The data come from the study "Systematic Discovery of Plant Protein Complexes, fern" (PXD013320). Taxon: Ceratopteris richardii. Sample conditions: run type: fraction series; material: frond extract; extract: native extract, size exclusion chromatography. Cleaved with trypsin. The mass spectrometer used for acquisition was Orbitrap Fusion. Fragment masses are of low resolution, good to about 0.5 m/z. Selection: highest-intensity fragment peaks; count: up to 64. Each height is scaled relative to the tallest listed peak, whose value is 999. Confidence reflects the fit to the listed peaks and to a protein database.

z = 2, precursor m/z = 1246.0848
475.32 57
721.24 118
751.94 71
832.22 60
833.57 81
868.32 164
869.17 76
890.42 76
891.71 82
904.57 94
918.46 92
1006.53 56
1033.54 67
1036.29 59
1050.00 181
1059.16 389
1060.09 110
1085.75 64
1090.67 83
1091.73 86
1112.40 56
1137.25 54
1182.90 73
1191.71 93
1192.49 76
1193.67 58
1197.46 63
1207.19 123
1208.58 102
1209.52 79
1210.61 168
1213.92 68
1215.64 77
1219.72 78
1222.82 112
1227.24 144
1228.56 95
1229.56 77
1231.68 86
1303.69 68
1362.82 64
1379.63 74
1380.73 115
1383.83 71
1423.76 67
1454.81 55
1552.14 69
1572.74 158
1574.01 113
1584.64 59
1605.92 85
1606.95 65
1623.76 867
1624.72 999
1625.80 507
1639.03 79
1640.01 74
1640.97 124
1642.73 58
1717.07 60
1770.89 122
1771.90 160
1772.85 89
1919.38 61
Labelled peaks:
833.57 y8
904.57 y9 +A
1033.54 y10 +E
1090.67 y11 +G
1191.71 y12 +T
1379.63 y14 +MG
1623.76 y16 +PF
1770.89 y17 +F
721.24 b6
868.32 b7 +F
1112.40 b9 +PF
1231.68 y13-NH3
1605.92 y16-H2O
1215.64 a10
869.17 b7 isotope
1606.95 y16-H2O isotope
1624.72 y16 isotope
1771.90 y17 isotope
What it could be: {"VTEEDFFPFMGTGEANFLGGVAR": 0.90}
Modifications: none | Theoretical neutral mass: 2490.1526 Da | Precursor error: +1.0 ppm | Share of listed intensity explained: 42% | Organism: Ceratopteris richardii | Precursor neutral mass: 2490.155 Da | Order not fixed by the main ion series: V1-F6, P8-F9, M10-G11, N16-R23